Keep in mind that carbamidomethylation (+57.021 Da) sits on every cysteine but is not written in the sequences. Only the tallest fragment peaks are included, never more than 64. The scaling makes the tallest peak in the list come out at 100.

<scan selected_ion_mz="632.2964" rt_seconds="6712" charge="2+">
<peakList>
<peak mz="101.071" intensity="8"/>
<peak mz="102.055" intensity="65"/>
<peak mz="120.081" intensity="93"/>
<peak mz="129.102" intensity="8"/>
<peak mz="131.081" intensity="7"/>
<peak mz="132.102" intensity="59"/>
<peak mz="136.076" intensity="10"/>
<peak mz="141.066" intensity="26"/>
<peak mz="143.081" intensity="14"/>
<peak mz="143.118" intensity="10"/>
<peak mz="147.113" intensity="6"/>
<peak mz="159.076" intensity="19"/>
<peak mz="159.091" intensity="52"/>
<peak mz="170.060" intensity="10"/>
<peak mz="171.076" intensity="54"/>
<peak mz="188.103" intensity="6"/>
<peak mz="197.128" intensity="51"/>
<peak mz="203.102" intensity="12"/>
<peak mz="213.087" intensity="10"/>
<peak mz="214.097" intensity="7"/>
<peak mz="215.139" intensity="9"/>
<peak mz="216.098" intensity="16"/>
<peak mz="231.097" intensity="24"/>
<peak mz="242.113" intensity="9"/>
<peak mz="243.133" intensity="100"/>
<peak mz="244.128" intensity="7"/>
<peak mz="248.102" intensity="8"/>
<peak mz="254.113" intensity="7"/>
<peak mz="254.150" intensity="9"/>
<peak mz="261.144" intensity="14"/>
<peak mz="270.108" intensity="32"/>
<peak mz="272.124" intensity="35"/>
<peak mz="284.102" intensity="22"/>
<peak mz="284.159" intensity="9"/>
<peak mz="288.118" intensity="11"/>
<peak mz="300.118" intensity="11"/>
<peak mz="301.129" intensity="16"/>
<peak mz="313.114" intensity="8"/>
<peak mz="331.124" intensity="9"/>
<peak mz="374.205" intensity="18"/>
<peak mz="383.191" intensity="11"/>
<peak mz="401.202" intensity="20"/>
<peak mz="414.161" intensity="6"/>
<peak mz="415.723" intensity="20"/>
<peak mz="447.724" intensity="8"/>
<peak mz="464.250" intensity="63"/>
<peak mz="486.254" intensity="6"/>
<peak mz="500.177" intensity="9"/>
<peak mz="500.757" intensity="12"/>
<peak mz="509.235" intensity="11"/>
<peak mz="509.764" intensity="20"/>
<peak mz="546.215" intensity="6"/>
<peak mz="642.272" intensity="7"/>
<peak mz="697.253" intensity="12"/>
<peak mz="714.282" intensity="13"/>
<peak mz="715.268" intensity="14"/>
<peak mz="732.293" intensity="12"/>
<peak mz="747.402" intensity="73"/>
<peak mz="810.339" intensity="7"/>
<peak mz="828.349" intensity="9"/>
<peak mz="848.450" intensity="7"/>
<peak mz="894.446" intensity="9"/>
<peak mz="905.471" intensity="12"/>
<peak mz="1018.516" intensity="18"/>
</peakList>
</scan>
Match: WNTDNTLGTEI (firm, 99%)
Calculated monoisotopic mass: 1262.5779 Da; Cleavages seen: 4 of 10; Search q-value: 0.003; Order taken from the database: W1-N2, T3-T6, L7-T9
Peak assignments: Imm-E = 102.055, y1 = 132.102, Imm-W = 159.091, y2-H2O = 243.133, y2 = 261.144, internal GTE-H2O = 270.108, b2-NH3 = 284.102, internal GTE = 288.118, b2 = 301.129, internal NTD-H2O = 313.114, internal NTD = 331.124, y4-H2O = 401.202, b4-NH3 = 500.177, b6-H2O = 714.282, b6-NH3 = 715.268, b6 = 732.293, b7-NH3 = 828.349

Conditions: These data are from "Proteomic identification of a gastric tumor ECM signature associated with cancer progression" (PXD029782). The specimen is from Homo sapiens. The sample: material: normal distant gastric mucosa ECM (decellularized); clinical group: gastric adenocarcinoma patient. The peptides come from proteins digested with trypsin. Fragmentation was carried out by HCD, with Q Exactive as the instrument.